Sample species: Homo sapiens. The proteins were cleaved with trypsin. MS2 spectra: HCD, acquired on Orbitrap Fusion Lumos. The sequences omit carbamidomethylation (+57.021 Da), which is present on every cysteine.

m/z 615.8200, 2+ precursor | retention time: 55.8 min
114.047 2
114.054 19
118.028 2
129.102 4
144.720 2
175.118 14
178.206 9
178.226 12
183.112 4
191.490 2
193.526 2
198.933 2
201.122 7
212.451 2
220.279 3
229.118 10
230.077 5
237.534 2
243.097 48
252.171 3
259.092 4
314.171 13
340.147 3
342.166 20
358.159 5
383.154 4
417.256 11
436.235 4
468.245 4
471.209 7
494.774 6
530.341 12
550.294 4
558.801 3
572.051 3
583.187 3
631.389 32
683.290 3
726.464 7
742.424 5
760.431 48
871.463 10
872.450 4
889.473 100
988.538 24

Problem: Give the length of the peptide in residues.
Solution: Residues: 9.

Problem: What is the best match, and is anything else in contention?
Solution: {"[+42.0106]-AEVEETLK[+114.0429]R": 0.99}

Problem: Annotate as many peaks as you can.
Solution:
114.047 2 ?
114.054 19 b1
118.028 2 ?
129.102 4 ?
144.720 2 ?
175.118 14 y1
178.206 9 ?
178.226 12 ?
183.112 4 ?
191.490 2 ?
193.526 2 ?
198.933 2 ?
201.122 7 int EV-CO
212.451 2 ?
220.279 3 ?
229.118 10 int EV
230.077 5 ?
237.534 2 ?
243.097 48 b2
252.171 3 ?
259.092 4 int EE
314.171 13 a3
340.147 3 int EVE-H2O
342.166 20 b3
358.159 5 int EVE
383.154 4 ?
417.256 11 y2
436.235 4 y6-H2O 2+
468.245 4 ?
471.209 7 b4
494.774 6 y7 2+
530.341 12 y3
550.294 4 y8-H2O 2+
558.801 3 ?
572.051 3 ?
583.187 3 ?
631.389 32 y4
683.290 3 b6-H2O
726.464 7 ?
742.424 5 y5-H2O
760.431 48 y5
871.463 10 y6-H2O
872.450 4 y6-NH3
889.473 100 y6
988.538 24 y7

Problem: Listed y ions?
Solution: y1, y2, y3, y4, y5, y6 and y7.

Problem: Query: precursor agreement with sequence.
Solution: The calculated m/z is 615.8199, so the error is +0.2 ppm.

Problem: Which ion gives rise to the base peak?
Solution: m/z 889.473 is identified as y6, representing the last 6 residues (EETLKR), charge 1+.